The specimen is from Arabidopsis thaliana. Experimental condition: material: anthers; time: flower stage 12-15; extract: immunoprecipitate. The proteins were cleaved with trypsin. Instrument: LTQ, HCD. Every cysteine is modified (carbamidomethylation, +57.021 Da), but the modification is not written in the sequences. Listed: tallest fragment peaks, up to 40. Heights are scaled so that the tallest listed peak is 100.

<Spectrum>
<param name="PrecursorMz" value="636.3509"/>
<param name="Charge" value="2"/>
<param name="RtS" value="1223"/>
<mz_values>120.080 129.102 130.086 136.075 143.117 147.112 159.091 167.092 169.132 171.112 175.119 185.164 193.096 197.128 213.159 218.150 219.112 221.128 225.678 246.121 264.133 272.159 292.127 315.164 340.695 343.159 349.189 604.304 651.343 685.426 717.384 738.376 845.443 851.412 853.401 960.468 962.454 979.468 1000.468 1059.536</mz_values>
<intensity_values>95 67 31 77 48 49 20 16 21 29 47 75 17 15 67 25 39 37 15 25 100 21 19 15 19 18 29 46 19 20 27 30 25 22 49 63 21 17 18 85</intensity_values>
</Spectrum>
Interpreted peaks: 1059.536 -> y9 | 185.164 -> a2 | 213.159 -> b2 | 960.468 -> y8 | 175.119 -> y1 | 604.304 -> y5 | 717.384 -> y6 | 845.443 -> y7 | 343.159 -> int. VDQ | 315.164 -> int. LSN
Candidate: IVVDQLSNIDR
Match confidence: near certain, 99%
Alternatives: none
Modified residues: none
Molecular formula: C54H94N16O19
Monoisotopic mass: 1270.6881 Da
Matched intensity: 32%
Backbone bonds with an ion: 6 of 10
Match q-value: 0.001
Order taken from the database: I1-V2, S7-D10